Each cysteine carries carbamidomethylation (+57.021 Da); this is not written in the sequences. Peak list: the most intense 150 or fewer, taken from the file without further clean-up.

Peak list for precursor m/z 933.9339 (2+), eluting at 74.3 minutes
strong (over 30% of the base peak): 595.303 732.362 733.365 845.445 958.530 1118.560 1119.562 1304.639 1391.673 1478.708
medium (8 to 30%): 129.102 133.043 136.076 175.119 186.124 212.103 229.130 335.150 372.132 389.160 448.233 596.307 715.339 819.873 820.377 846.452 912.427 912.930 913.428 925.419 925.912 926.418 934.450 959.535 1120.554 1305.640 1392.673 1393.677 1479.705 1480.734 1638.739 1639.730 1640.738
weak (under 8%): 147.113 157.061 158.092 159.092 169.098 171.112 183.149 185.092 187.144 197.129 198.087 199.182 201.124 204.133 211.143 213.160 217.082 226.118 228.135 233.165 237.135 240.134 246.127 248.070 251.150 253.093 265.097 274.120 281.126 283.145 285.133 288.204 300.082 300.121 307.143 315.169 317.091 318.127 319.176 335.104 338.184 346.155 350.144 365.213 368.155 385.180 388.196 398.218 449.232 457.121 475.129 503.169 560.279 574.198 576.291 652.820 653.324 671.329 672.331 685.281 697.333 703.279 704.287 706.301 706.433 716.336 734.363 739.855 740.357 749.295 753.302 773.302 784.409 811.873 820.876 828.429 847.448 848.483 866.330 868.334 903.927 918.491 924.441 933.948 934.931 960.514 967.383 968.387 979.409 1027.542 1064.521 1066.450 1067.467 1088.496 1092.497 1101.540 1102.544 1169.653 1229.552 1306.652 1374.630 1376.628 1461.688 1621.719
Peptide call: GK(carb)CSSWCIIHFLCR (0.90)
Monoisotopic mass: 1865.8488 Da
Precursor mass error: +2.4 ppm
Backbone bonds with an ion: 12 of 13
Organism: Dreissena polymorpha
Observed mass: 1865.853 Da
Fragment annotation:
133.043 → immonium C(cam)
158.092 → y1-NH3
159.092 → immonium W
175.119 → y1
212.103 → b2-NH3
229.130 → b2
248.070 → internal CS
251.150 → internal IH
274.120 → internal SW
285.133 → internal HF
317.091 → internal CSS-H2O
318.127 → y2-NH3
335.104 → internal CSS
335.150 → y2
372.132 → b3-NH3
389.160 → b3
398.218 → internal IHF
448.233 → y3
595.303 → y4
596.307 → y4 13C
652.820 → y9^2+
653.324 → y9^2+ 13C
715.339 → y5-NH3
716.336 → y5-NH3 13C
732.362 → y5
733.365 → y5 13C
734.363 → y5 13C2
739.855 → y11^2+
740.357 → y11^2+ 13C
819.873 → y12^2+
820.377 → y12^2+ 13C
820.876 → y12^2+ 13C2
845.445 → y6
846.452 → y6 13C
847.448 → y6 13C2
925.419 → prec-NH3^2+
925.912 → prec-NH3^2+ 13C
926.418 → prec-NH3^2+ 13C2
958.530 → y7
959.535 → y7 13C
1101.540 → y8-NH3
1102.544 → y8-NH3 13C
1118.560 → y8
1119.562 → y8 13C
1304.639 → y9
1305.640 → y9 13C
1306.652 → y9 13C2
1391.673 → y10
1392.673 → y10 13C
1393.677 → y10 13C2
1461.688 → y11-NH3
1478.708 → y11
1479.705 → y11 13C
1621.719 → y12-NH3
1638.739 → y12
1639.730 → y12 13C
1640.738 → y12 13C2

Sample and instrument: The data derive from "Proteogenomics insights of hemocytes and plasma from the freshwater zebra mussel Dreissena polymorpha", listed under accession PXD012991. Origin (species): Dreissena polymorpha. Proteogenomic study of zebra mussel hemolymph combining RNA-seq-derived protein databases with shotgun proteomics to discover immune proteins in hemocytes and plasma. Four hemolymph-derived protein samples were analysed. Proteins were proteolysed with trypsin. Acquired on Q Exactive.